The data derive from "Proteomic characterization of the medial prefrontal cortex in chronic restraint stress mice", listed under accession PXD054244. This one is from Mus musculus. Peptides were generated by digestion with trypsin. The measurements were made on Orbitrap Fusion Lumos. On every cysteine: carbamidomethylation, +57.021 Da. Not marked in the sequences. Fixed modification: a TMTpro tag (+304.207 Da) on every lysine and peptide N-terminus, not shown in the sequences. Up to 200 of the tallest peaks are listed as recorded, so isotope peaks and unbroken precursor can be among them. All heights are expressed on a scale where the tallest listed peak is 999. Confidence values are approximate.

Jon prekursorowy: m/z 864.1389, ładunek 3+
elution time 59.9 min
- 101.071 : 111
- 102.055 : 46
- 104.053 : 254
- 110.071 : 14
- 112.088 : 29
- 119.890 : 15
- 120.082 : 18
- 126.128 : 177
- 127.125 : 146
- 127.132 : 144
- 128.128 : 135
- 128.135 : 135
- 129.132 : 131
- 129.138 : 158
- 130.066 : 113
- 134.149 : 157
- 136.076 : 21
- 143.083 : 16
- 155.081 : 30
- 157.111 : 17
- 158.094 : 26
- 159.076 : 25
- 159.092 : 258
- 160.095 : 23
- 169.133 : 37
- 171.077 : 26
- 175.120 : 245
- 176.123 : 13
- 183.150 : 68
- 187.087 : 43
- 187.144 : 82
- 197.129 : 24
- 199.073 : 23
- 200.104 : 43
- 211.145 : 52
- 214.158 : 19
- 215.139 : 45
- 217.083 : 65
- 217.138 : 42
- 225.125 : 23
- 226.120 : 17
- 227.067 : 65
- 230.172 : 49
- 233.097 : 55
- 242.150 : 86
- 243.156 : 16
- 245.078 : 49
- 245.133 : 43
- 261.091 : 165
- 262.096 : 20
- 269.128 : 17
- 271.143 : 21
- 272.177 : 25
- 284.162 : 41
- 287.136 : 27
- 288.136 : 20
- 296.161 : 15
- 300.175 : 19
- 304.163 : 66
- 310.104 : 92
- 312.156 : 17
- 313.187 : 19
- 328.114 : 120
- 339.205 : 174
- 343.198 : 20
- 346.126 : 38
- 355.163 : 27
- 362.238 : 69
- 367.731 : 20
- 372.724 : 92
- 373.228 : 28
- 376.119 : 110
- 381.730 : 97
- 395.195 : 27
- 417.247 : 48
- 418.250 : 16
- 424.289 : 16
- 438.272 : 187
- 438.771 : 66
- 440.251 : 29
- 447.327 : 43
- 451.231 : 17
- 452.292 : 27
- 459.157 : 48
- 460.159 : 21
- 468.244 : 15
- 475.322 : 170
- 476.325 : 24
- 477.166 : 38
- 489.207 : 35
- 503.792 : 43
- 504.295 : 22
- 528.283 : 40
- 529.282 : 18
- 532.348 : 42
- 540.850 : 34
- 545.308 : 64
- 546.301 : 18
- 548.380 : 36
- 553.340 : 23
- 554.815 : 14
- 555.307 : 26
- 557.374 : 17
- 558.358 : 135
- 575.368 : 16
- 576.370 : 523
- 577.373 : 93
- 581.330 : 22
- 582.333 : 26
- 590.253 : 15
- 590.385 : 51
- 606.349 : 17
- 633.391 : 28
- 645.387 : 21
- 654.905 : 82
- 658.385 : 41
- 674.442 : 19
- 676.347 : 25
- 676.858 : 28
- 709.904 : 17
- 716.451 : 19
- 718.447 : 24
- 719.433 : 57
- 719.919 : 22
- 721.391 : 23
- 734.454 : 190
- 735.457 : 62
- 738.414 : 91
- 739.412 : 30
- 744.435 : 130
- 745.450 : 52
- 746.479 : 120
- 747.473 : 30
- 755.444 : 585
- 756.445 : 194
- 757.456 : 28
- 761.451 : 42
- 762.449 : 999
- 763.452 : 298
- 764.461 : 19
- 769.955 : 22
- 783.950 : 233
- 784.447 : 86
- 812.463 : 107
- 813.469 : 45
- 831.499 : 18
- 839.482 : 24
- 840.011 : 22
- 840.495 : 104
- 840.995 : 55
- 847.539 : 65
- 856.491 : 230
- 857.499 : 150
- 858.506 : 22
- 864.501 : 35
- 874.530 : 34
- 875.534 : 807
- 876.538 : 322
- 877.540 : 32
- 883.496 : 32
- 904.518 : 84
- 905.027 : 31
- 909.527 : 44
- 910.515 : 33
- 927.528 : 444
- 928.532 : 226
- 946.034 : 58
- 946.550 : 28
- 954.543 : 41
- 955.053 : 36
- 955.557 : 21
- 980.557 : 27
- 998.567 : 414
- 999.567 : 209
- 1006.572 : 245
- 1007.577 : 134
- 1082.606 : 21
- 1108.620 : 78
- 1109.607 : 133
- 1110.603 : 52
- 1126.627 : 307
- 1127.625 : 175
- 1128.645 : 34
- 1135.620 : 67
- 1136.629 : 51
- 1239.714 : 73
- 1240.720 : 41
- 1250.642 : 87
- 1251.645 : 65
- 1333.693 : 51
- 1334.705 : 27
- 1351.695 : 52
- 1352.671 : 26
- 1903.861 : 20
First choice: GLTWLMEDTLQAATPLQIER [firm, 99%]
Monoisotopic mass: 2589.3797 Da | Mass error: +5.8 ppm | Intensity explained: 78% | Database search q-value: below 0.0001 | Organism: Mus musculus
What each peak is:
m/z 101.071: imm. Q
m/z 102.055: imm. E
m/z 104.053: imm. M
m/z 112.088: imm. R-NH3
m/z 126.128: reporter
m/z 127.125: reporter
m/z 127.132: reporter
m/z 128.128: reporter
m/z 128.135: reporter
m/z 129.132: reporter
m/z 129.138: reporter
m/z 134.149: reporter
m/z 143.083: int. AA
m/z 157.111: y1-H2O+
m/z 158.094: y1-NH3+
m/z 159.092: imm. W
m/z 160.095: imm. W isotope
m/z 175.120: y1+
m/z 176.123: y1+ isotope
m/z 183.150: int. PL-CO
m/z 187.144: int. LT-CO
m/z 197.129: int. LT-H2O
m/z 199.073: int. DT-H2O
m/z 200.104: int. QA
m/z 211.145: int. PL
m/z 214.158: int. LQ-CO
m/z 215.139: int. LT
m/z 217.083: int. DT
m/z 217.138: int. LM-CO
m/z 227.067: int. ED-H2O
m/z 233.097: int. ME-CO
m/z 242.150: int. LQ
m/z 243.156: int. LQ isotope
m/z 245.078: int. ED
m/z 245.133: int. LM
m/z 261.091: int. ME
m/z 262.096: int. ME isotope
m/z 271.143: int. QAA
m/z 287.136: y2-NH3+
m/z 288.136: int. TW
m/z 304.163: y2+
m/z 313.187: int. LQA
m/z 328.114: int. EDT-H2O
m/z 339.205: int. PLQ
m/z 343.198: int. TLQ
m/z 346.126: int. EDT
m/z 362.238: b1+
m/z 376.119: int. MED
m/z 417.247: y3+
m/z 418.250: y3+ isotope
m/z 440.251: int. TPLQ
m/z 447.327: a2+
m/z 452.292: int. PLQI
m/z 475.322: b2+
m/z 476.325: b2+ isotope
m/z 477.166: int. MEDT
m/z 489.207: int. LMED
m/z 528.283: y4-NH3+
m/z 529.282: y4-NH3+ isotope
m/z 545.308: y4+
m/z 548.380: a3+
m/z 554.815: y10-H2O++
m/z 555.307: y10-NH3++
m/z 558.358: b3-H2O+
m/z 576.370: b3+
m/z 577.373: b3+ isotope
m/z 581.330: int. PLQIE
m/z 658.385: y5+
m/z 734.454: a4+
m/z 735.457: a4+ isotope
m/z 738.414: y6-NH3+
m/z 739.412: y6-NH3+ isotope
m/z 744.435: b4-H2O+
m/z 755.444: y6+
m/z 756.445: y6+ isotope
m/z 762.449: b4+
m/z 763.452: b4+ isotope
m/z 764.461: b4+ 2nd isotope
m/z 847.539: a5+
m/z 856.491: y7+
m/z 857.499: y7+ isotope
m/z 858.506: y7+ 2nd isotope
m/z 875.534: b5+
m/z 876.538: b5+ isotope
m/z 877.540: b5+ 2nd isotope
m/z 909.527: y8-H2O+
m/z 927.528: y8+
m/z 928.532: y8+ isotope
m/z 980.557: y9-H2O+
m/z 998.567: y9+
m/z 999.567: y9+ isotope
m/z 1006.572: b6+
m/z 1007.577: b6+ isotope
m/z 1108.620: y10-H2O+
m/z 1109.607: y10-NH3+
m/z 1110.603: y10-NH3+ isotope
m/z 1126.627: y10+
m/z 1127.625: y10+ isotope
m/z 1135.620: b7+
m/z 1136.629: b7+ isotope
m/z 1239.714: y11+
m/z 1240.720: y11+ isotope
m/z 1250.642: b8+
m/z 1251.645: b8+ isotope
m/z 1333.693: b9-H2O+
m/z 1334.705: b9-H2O+ isotope
m/z 1351.695: b9+